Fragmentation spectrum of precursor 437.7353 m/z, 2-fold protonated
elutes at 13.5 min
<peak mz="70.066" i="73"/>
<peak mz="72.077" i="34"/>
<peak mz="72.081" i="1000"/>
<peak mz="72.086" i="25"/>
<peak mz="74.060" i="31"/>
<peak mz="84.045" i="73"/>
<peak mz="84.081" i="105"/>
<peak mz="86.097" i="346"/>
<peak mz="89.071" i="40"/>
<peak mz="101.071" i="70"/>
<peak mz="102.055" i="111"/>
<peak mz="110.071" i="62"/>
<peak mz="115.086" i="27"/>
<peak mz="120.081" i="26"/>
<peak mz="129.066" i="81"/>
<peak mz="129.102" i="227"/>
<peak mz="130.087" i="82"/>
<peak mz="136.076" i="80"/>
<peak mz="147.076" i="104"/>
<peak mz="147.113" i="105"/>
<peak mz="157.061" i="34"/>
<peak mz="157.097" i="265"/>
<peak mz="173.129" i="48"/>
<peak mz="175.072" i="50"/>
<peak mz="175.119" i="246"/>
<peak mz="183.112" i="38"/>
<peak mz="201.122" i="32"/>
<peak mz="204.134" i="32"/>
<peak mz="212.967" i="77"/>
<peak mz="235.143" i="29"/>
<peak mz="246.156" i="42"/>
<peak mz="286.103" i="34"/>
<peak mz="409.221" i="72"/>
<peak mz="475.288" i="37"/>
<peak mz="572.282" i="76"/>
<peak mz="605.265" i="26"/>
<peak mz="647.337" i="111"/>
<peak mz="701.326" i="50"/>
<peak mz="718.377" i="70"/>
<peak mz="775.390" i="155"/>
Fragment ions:
mz,ion
147.11,y1
475.29,y4
647.34,y6
718.38,y7
775.39,y8
157.10,b2
130.09,y1-NH3
129.10,a2
129.07,int. GA
72.08,Imm-V
84.05,Imm-Q-NH3
84.08,Imm-K-NH3
86.10,Imm-L/I
101.07,Imm-Q
Proposed peptide: VGAGDSQLK (firm)
Mods: none
Elemental formula: C36H63N11O14
Share of listed intensity explained: 65%
Cleavages seen: 5 of 8
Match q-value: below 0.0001
Source protein: DNA mismatch repair protein Msh2 (MSH2, Q3MHE4)
Precursor neutral mass: 873.456 Da
Residues whose order the peaks leave open: G4-D5, S6-L8

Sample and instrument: Sample origin: Bos taurus. Sample conditions: strain: German Holstein; material: kidney cortex and medulla; medium: total mixed ration, 15% crude protein. Protein digestion was performed with trypsin. Instrument for these spectra: Q Exactive HF.